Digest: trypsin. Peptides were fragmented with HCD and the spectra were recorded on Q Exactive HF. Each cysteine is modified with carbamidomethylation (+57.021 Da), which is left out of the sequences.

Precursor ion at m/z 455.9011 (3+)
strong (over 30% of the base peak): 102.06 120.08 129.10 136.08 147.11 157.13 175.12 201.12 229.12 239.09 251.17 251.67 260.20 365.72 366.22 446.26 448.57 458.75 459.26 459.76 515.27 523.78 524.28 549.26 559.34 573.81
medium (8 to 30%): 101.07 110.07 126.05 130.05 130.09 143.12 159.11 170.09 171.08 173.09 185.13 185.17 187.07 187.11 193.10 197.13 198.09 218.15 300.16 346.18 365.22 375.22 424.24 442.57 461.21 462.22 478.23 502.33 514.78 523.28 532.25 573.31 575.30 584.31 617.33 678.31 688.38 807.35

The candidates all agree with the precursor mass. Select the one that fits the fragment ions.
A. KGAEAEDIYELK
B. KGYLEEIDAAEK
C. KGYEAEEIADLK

Selected: C, KGYEAEEIADLK. The counts of b and y ions that match are 2 for A, 1 for B and 10 for C.

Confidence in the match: near certain, 99%
Marked peaks: y1 = 147.11; y2 = 260.20; y3 = 375.22; y4 = 446.26; y5 = 559.34; y6 = 688.38; b4 = 478.23; b5 = 549.26; b6 = 678.31; b7 = 807.35; y1-H2O = 129.10; y1-NH3 = 130.09; b4-NH3 = 461.21; immonium E = 102.06; immonium Y = 136.08